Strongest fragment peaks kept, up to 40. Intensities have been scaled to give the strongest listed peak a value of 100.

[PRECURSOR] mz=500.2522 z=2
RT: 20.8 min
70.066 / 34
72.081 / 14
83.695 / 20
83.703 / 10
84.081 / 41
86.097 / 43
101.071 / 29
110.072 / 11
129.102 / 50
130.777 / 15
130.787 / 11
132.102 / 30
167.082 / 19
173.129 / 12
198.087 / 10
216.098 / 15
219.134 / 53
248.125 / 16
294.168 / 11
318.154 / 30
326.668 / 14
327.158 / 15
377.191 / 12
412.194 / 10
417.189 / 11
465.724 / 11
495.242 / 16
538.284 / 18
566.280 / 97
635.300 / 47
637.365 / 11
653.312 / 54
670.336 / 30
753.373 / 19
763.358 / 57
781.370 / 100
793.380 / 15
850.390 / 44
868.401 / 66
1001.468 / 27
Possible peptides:
- RHSNASQSL, 0.99
Mods: none
Chemical formula: C39H66N16O15
Explained intensity: 68%
Protein match: Serine/threonine-protein phosphatase 6 regulatory subunit 3 (PPP6R3, Q5H9R7)
Protein positions: 207-215
Species: Homo sapiens
Peak annotations:
70.066 / 34 = unknown
72.081 / 14 = unknown
83.695 / 20 = unknown
83.703 / 10 = unknown
84.081 / 41 = unknown
86.097 / 43 = L/I immonium
101.071 / 29 = Q immonium
110.072 / 11 = H immonium
129.102 / 50 = unknown
130.777 / 15 = unknown
130.787 / 11 = unknown
132.102 / 30 = y1
167.082 / 19 = unknown
173.129 / 12 = unknown
198.087 / 10 = internal-SQ-H2O
216.098 / 15 = internal-SQ
219.134 / 53 = y2
248.125 / 16 = b4(2+)
294.168 / 11 = b2
318.154 / 30 = b6-H2O(2+)
326.668 / 14 = unknown
327.158 / 15 = b6(2+)
377.191 / 12 = unknown
412.194 / 10 = unknown
417.189 / 11 = unknown
465.724 / 11 = unknown
495.242 / 16 = b4
538.284 / 18 = a5
566.280 / 97 = b5
635.300 / 47 = b6-H2O
637.365 / 11 = unknown
653.312 / 54 = b6
670.336 / 30 = unknown
753.373 / 19 = a7
763.358 / 57 = b7-H2O
781.370 / 100 = b7
793.380 / 15 = unknown
850.390 / 44 = b8-H2O
868.401 / 66 = b8
1001.468 / 27 = unknown

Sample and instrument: The sample originates from Homo sapiens. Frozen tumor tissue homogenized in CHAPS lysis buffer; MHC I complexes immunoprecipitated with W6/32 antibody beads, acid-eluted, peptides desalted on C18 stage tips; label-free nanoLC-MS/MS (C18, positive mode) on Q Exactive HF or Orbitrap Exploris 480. Digestion enzyme: none used.